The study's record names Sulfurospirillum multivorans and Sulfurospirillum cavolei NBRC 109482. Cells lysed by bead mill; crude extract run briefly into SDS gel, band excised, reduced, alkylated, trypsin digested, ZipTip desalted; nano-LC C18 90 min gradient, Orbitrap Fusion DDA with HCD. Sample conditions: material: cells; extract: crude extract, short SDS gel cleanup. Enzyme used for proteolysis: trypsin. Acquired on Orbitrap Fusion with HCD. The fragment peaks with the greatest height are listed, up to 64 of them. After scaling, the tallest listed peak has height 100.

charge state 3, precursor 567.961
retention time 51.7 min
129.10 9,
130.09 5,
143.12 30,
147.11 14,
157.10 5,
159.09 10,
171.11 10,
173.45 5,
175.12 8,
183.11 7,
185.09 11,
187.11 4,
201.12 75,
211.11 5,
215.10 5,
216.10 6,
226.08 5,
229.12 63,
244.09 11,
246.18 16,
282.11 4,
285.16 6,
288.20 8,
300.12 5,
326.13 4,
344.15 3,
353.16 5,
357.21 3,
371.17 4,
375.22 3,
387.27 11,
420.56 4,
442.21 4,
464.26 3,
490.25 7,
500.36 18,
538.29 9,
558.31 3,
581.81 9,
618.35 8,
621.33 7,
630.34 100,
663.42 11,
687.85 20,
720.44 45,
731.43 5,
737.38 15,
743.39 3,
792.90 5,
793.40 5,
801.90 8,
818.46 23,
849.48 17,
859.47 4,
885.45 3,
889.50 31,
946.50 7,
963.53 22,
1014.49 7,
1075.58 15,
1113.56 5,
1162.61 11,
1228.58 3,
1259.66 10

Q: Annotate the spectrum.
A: 129.10 (y1-H2O+), 130.09 (y1-NH3+), 147.11 (y1+), 157.10 (int(PS-CO)), 159.09 (Imm-W), 185.09 (int(PS)), 187.11 (int(VD-CO)), 201.12 (a2+), 211.11 (b2-H2O+), 215.10 (int(VD)), 229.12 (b2+), 246.18 (y2+), 282.11 (int(DPS-H2O)), 300.12 (int(DPS)), 326.13 (int(EVD-H2O)), 344.15 (int(EVD)), 353.16 (int(PSW-H2O)), 357.21 (y3-H2O+), 371.17 (int(PSW)), 375.22 (y3+), 442.21 (int(PSWA)), 490.25 (y4+), 538.29 (y9++), 581.81 (y10++), 618.35 (y5+), 621.33 (y11-H2O++), 630.34 (y11++), 687.85 (y12++), 731.43 (y6+), 737.38 (y13++), 792.90 (y14-H2O++), 793.40 (y14-H2O++ M+1), 801.90 (y14++), 818.46 (y7+), 889.50 (y8+), 1075.58 (y9+), 1162.61 (y10+), 1259.66 (y11+)

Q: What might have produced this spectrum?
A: VEVDPSWASLKDEVK
Confidence: near certain, 99%
Alternatives: none in contention